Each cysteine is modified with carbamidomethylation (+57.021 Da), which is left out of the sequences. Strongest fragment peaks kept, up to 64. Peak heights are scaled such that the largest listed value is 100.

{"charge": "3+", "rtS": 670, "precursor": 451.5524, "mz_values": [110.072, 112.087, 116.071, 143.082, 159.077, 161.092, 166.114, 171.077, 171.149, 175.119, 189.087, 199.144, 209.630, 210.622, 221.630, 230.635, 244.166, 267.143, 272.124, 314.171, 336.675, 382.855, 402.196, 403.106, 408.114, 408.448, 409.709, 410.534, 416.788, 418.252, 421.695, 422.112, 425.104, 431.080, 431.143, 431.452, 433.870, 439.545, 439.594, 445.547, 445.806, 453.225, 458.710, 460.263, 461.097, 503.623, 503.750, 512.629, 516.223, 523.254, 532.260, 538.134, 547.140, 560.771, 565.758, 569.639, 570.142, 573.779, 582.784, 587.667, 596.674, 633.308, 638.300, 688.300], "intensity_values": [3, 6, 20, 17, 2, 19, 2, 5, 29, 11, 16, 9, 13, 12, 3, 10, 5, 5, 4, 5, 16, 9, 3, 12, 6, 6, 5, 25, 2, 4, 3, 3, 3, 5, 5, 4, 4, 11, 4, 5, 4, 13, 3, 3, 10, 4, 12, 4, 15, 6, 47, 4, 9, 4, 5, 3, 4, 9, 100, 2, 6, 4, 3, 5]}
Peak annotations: 112.09 -> R-NH3 immonium | 159.08 -> internal TG | 161.09 -> a2 | 166.11 -> y2++ | 171.08 -> b2-H2O | 175.12 -> y1 | 189.09 -> b2 | 209.63 -> y3++ | 267.14 -> y4++ | 272.12 -> b3-H2O | 409.71 -> y7++ | 418.25 -> y3 | 445.55 -> precursor-H2O+++ | 453.23 -> y8++ | 503.75 -> y9++ | 523.25 -> y10-H2O++ | 532.26 -> y10++ | 573.78 -> y11-H2O++ | 582.78 -> y11++ | 633.31 -> y12++ | 688.30 -> y6-NH3
Peptide candidates:
- STTGTSIGDDSRR 0.99
Elemental formula: C51H89N19O24; Theoretical neutral mass: 1351.6328 Da; Precursor mass error: +1.9 ppm; Matched intensity: 48%; Backbone bonds with an ion: 10 of 12; Source protein: E3 ubiquitin-protein ligase Arkadia (RNF111, Q6ZNA4); Organism: Homo sapiens; Neutral mass: 1351.635 Da

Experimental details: Sample organism: Homo sapiens. Recorded for this sample: strain: U2OS; material: cells; method: Q Exactive HF; fraction: F0. How were the ions fragmented? By HCD.